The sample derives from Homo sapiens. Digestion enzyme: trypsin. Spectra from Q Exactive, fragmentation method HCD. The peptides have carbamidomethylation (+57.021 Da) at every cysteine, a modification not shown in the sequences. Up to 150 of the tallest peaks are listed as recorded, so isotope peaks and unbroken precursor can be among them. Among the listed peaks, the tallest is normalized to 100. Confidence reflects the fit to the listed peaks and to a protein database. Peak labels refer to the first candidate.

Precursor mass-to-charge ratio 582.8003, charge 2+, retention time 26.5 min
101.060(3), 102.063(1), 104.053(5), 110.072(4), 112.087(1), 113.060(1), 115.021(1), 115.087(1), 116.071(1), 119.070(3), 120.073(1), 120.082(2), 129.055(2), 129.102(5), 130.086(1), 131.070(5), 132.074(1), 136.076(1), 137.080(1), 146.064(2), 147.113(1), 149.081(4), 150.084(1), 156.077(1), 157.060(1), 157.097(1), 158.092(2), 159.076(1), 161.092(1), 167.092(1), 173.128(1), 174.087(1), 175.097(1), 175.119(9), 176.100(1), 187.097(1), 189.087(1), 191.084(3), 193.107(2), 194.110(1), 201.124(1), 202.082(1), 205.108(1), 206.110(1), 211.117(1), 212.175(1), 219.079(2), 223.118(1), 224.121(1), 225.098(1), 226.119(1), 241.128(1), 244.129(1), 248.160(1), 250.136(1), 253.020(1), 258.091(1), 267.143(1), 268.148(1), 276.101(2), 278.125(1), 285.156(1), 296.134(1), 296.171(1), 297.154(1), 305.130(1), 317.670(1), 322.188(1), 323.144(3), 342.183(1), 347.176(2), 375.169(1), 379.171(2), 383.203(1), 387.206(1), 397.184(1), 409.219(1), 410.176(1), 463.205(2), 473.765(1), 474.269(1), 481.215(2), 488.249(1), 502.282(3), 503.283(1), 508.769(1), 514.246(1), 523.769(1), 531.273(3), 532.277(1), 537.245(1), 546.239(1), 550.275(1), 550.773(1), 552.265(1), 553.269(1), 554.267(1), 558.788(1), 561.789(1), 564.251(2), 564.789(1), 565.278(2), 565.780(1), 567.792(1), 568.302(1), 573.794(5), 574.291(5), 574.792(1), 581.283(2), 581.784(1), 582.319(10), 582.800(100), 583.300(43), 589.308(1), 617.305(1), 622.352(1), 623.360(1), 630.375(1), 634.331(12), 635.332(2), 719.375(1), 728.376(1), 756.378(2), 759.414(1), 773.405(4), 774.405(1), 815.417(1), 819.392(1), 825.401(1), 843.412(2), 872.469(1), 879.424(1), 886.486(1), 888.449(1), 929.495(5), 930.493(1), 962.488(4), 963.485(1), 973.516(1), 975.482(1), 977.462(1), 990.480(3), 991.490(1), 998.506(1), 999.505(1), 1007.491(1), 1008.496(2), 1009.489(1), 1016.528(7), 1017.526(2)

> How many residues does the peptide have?
The peptide is 10 residues long.

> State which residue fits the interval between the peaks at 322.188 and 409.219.
Subtraction gives 87.031, which matches the residue mass of serine (S) (87.032).

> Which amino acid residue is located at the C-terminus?
R (arginine).

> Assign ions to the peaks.
175.119 → y1+ +R
322.188 → y2+ +F
409.219 → y3+ +S
634.331 → y5+ +PQ
317.670 → y5++
473.765 → y8++ +GVR
219.079 → b2+ +MS
276.101 → b3+ +G
375.169 → b4+ +V
531.273 → b5+ +R
756.378 → b7+ +PQ
843.412 → b8+ +S
990.480 → b9+ +F
158.092 → y1-NH3+
617.305 → y5-NH3+
773.405 → y6-NH3+
387.206 → y6-NH3++
872.469 → y7-NH3+
929.495 → y8-NH3+
1016.528 → y9-NH3+
508.769 → y9-NH3++
258.091 → b3-H2O+
514.246 → b5-NH3+
825.401 → b8-H2O+
191.084 → a2+
347.176 → a4+
815.417 → a8+
962.488 → a9+
573.794 → prec-H2O++
582.800 → prec++
129.102 → int GV-CO
157.097 → int GV
226.119 → int PQ
244.129 → int SGV
104.053 → imm. M
112.087 → imm. R-NH3
120.082 → imm. F
474.269 → y8++ isotope
532.277 → b5+ isotope
574.291 → prec-H2O++ isotope
574.792 → prec-H2O++ 2nd isotope
583.300 → prec++ isotope
635.332 → y5+ isotope
774.405 → y6-NH3+ isotope
930.493 → y8-NH3+ isotope
963.485 → a9+ isotope
991.490 → b9+ isotope
1017.526 → y9-NH3+ isotope

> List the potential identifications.
MSGVRPQSFR (secure, 99%)

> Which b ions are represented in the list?
b2, b3, b4, b5, b7, b8 and b9.

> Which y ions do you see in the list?
y1, y2, y3, y5 and y8.

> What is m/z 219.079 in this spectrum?
m/z: 219.079 | Ion: b2+ | Description: the first 2 residues (MS), charge 1+